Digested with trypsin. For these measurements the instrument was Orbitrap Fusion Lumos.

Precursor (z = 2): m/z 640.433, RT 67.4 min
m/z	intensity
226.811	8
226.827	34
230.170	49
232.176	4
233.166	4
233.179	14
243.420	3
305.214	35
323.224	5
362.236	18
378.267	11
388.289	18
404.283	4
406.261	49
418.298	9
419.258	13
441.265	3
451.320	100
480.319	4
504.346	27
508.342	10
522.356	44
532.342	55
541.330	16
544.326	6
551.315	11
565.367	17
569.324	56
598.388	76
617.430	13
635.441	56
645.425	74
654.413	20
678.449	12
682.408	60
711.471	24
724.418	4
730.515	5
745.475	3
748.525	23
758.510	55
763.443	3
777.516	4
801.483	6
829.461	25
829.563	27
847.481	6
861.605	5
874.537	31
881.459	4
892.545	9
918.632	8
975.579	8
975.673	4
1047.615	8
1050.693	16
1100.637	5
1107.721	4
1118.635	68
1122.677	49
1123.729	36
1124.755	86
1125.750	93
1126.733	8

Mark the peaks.
451.320: y1, 645.425: b4, 635.441: y3, 532.342: b3, 758.510: b5, 522.356: y2, 305.214: intact tag, 504.346: a3, 748.525: y4, 362.236: b1, 419.258: b2, 617.430: y3-H2O, 918.632: y6, 730.515: y4-H2O, 861.605: y5

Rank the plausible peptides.
1. (tmtpro)-GGLILAK(tmtpro): 0.99

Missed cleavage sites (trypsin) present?
Missed cleavages: none.

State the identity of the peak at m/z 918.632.
m/z 918.632: y6, the last 6 residues (GLILAK), charge 1+.